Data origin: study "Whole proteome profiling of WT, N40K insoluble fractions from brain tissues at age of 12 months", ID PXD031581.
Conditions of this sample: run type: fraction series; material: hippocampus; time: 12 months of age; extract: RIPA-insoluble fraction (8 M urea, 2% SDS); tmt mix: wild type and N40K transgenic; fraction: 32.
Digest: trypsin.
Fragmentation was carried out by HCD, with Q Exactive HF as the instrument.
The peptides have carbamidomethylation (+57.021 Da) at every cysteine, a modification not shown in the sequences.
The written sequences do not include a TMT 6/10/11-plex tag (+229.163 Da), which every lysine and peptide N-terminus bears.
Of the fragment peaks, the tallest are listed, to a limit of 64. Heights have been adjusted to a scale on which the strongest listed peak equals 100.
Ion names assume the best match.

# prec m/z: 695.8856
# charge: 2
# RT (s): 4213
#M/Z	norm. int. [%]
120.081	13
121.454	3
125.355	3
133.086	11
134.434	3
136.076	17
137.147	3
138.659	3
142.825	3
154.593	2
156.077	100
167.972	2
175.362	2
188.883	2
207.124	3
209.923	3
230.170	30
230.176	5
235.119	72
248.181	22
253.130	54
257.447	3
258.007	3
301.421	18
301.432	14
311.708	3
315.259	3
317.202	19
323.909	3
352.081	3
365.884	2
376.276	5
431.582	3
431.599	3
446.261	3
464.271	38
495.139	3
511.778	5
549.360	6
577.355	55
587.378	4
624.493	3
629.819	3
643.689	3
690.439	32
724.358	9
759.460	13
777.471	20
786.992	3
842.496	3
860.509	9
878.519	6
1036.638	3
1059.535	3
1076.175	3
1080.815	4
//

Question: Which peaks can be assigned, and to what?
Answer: {"y1 +H": 156.08, "y2 +P": 253.13, "b1 +S": 317.20, "b2 +F": 464.27, "b3 +L": 577.36, "b4 +L": 690.44, "b5 +S": 777.47, "b6 +T": 878.52, "y2-H2O": 235.12, "b2-H2O": 446.26, "b5-H2O": 759.46, "b6-H2O": 860.51, "a3": 549.36, "Imm-F": 120.08, "Imm-Y": 136.08, "tag ion": 230.17}

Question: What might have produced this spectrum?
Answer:
#1 SFLLSTPYPH	high, 99%

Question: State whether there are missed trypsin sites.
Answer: None.

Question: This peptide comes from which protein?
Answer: Disks large homolog 2 (Dlg2, Q91XM9), residues 372 to 381.

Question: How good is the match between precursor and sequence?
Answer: A theoretical m/z of 695.8820 puts the error at +5.1 ppm.